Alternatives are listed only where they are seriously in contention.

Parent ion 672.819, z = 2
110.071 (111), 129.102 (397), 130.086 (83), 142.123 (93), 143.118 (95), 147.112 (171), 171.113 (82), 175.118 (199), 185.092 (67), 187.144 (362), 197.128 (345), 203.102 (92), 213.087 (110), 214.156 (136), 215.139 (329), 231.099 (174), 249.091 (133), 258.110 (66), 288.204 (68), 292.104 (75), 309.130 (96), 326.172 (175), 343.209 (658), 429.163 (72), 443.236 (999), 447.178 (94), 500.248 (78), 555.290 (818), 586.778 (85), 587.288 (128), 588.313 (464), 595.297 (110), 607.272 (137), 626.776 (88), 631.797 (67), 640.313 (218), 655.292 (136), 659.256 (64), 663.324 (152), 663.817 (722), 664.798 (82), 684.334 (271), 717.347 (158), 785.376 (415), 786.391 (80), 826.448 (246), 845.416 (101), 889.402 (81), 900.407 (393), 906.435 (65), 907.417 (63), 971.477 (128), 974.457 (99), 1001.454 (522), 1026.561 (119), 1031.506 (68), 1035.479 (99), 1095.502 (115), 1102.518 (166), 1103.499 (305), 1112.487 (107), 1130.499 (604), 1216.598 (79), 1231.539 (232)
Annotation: 175.118 (y1), 343.209 (y3), 555.290 (y5), 684.334 (y6), 785.376 (y7), 900.407 (y8), 1001.454 (y9), 1130.499 (y10), 1231.539 (y11), 215.139 (b2), 1112.487 (y10-H2O), 607.272 (y11-H2O²⁺), 197.128 (b2-H2O), 326.172 (b3-H2O), 187.144 (a2), 663.817 (parent-H2O²⁺), 185.092 (int PD-CO), 203.102 (int TE-CO), 213.087 (int PD), 231.099 (int TE)
Shortlist:
  ITETDTEPDPAR | 99%
PTMs: none
Monoisotopic mass: 1343.6205 Da
Termini: one end was not made by the enzyme

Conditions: Sample source (organism): Scophthalmus maximus. Sample details: material: liver lipid droplets; time: 48 hours post-injection; treatment: PBS injection (control). Digestion was done with trypsin. Fragmentation was carried out by HCD, with Q Exactive HF as the instrument.